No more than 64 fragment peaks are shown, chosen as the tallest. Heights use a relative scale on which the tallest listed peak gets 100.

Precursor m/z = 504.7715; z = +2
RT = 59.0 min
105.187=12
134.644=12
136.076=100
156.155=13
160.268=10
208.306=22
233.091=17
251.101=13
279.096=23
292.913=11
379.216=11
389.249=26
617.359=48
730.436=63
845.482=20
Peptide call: YDLLDLTR
Confidence: 99%
Other candidates: none
PTMs: none | Elemental formula: C45H73N11O15 | Calculated mass: 1007.5288 Da | Matched intensity: 68% | Bond coverage: 3 of 7 | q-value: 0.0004 | Precursor neutral mass: 1007.528 Da | Order not fixed by the main ion series: Y1-D2, L4-D5, L6-R8
Fragment ions: 136.076: imm(Y), 730.436: y6, 617.359: y5, 389.249: y3, 279.096: b2, 251.101: a2

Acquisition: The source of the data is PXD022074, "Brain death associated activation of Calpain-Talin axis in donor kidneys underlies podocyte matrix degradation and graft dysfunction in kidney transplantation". The sample derives from Homo sapiens. Experimental condition: run type: fraction series; material: kidney cortex biopsy, pooled; fraction: gel slice 09. Proteins were subjected to digestion with trypsin. Measurements were performed with Q Exactive HF as the instrument.